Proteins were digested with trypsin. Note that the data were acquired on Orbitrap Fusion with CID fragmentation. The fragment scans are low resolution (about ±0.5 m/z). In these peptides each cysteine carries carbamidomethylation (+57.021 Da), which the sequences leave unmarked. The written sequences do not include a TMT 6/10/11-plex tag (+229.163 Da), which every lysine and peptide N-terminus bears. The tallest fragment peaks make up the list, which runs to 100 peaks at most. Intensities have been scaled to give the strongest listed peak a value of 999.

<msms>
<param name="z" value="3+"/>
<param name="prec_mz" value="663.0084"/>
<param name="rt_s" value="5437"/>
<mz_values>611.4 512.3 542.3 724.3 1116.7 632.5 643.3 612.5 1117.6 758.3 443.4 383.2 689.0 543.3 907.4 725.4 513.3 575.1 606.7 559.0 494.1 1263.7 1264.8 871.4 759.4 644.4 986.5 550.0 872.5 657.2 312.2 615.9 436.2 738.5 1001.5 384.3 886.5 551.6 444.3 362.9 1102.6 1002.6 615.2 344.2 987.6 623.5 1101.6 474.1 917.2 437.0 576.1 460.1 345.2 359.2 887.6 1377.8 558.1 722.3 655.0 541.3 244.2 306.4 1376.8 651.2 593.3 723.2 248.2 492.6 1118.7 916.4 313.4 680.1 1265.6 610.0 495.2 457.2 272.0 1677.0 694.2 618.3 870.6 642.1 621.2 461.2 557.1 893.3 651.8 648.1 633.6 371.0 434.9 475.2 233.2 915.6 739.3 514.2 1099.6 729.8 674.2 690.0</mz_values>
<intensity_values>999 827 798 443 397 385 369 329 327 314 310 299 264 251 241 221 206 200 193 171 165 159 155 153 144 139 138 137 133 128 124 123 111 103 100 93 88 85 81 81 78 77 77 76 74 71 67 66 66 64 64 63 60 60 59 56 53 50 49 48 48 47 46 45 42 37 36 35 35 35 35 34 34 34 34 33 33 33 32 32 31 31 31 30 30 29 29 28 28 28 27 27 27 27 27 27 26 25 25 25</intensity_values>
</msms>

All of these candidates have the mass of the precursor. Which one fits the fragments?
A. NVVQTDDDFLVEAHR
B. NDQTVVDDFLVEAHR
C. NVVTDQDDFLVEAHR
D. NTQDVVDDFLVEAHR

C - NVVTDQDDFLVEAHR.

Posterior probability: 0.99
Annotation: y5 at 611.4, y4 at 512.3, b3 at 542.3, y6 at 724.3, b8 at 1116.7, b9²⁺ at 632.5, b4 at 643.3, y5 M+1 at 612.5, b8 M+1 at 1117.6, b5 at 758.3, b2 at 443.4, y3 at 383.2, b10²⁺ at 689.0, b3 M+1 at 543.3, b14²⁺ at 907.4, y6 M+1 at 725.4, y4 M+1 at 513.3, y10-H2O²⁺ or y10-NH3²⁺ at 606.7, b8²⁺ at 559.0, y8²⁺ at 494.1, b9 at 1263.7, b9 M+1 at 1264.8, y7 at 871.4, b5 M+1 at 759.4, b4 M+1 at 644.4, y8 at 986.5, b8-H2O²⁺ at 550.0, parent-H2O³⁺ at 657.2, y2 at 312.2, y7²⁺ at 436.2, b11²⁺ at 738.5, b7 at 1001.5, y3 M+1 at 384.3, b6 at 886.5, y9²⁺ at 551.6, b2 M+1 at 444.3, y6²⁺ at 362.9, b7 M+1 at 1002.6, b1 at 344.2, y8 M+1 at 987.6, y9 at 1101.6, b6 M+1 at 887.6, y5²⁺ at 306.4, b10 at 1376.8, y5-H2O at 593.3